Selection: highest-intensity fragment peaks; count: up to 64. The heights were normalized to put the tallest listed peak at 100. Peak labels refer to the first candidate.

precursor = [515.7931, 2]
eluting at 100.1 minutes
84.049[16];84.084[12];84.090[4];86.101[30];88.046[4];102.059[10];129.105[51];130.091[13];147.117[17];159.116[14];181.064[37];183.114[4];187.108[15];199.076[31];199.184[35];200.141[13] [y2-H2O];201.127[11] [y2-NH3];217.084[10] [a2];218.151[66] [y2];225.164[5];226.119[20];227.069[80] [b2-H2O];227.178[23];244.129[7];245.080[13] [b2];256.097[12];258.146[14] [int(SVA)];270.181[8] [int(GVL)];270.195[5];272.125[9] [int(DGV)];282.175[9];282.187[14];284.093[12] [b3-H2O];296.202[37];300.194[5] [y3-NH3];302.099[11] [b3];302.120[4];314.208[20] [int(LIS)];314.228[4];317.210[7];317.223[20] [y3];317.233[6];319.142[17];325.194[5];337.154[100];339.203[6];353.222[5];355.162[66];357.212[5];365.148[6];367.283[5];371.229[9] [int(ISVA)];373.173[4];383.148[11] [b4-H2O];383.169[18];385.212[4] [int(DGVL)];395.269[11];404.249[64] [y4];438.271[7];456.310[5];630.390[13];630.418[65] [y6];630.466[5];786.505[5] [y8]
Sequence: EDGVLISVAK
Probability: 0.99
Chemical formula: C45H79N11O16
Calculated monoisotopic mass: 1029.5706 Da
Share of listed intensity explained: 38%
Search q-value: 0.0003
Measured neutral mass: 1029.572 Da
Residues whose order the peaks leave open: E1-D2, A9-K10

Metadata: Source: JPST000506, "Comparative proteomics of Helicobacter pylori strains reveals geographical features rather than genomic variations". Experimental condition: organism: Helicobacter pylori. The enzyme used for digestion was trypsin.